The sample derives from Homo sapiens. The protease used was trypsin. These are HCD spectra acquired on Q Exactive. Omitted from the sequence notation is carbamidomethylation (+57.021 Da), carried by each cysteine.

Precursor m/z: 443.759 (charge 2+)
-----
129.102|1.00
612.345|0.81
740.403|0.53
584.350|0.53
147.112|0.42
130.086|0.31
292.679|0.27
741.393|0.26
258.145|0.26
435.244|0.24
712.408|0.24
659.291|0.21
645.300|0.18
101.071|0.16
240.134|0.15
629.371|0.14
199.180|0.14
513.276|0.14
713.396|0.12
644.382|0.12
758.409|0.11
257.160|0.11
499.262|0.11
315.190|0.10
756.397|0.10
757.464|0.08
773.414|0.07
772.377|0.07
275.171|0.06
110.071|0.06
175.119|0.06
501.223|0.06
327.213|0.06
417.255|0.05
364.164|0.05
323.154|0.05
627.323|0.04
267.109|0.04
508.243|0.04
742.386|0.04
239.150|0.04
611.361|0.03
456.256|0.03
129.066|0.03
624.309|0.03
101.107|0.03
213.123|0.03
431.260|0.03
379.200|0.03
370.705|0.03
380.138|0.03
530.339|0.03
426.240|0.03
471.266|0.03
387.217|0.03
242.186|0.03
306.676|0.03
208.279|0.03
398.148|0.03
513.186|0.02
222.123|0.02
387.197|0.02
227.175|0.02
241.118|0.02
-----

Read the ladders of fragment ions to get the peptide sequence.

Since the precursor at m/z 443.759 has charge 2+, its neutral mass is 885.503 Da.

In the y series, reading runs from the C-terminus and begins at water plus a proton (19.018):
y1 147.112: +128.094 = K
y2 275.171: +128.059 = Q
y? 431.260: +156.089 = a gap (could be R, or G + V, in either order)
From the final y ion to the whole peptide (MH+): 455.25 = a gap, left open

b ladder as read from the N-terminus, with a proton (1.007) as the base:
b? 327.213: +326.206 = a gap, left open
b? 456.256: +129.043 = E
b? 513.276: +57.020 = G
b? 612.345: +99.069 = V
b? 740.403: +128.058 = Q
MH+ - H2O - last b ion: 128.10 = K

Combined: {326.206}EGVQK. These steps give only the mass of each gap.

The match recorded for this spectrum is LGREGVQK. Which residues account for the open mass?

LGR weighs 326.207, for the gap of 326.206.
Peptide mass: 885.503 Da (calculated).

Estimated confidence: very high
Peak assignments: 101.071 is imm Q | 101.107 is imm K | 129.102 is y1-H2O | 130.086 is y1-NH3 | 147.112 is y1 | 257.160 is y2-H2O | 258.145 is y2-NH3 | 275.171 is y2 | 306.676 is b6^2+ | 327.213 is b3 | 370.705 is b7^2+ | 387.217 is y7^2+ | 431.260 is y4 | 435.244 is p-NH3^2+ | 456.256 is b4 | 513.276 is b5 | 584.350 is a6 | 612.345 is b6 | 712.408 is a7 | 740.403 is b7 | 756.397 is y7-NH3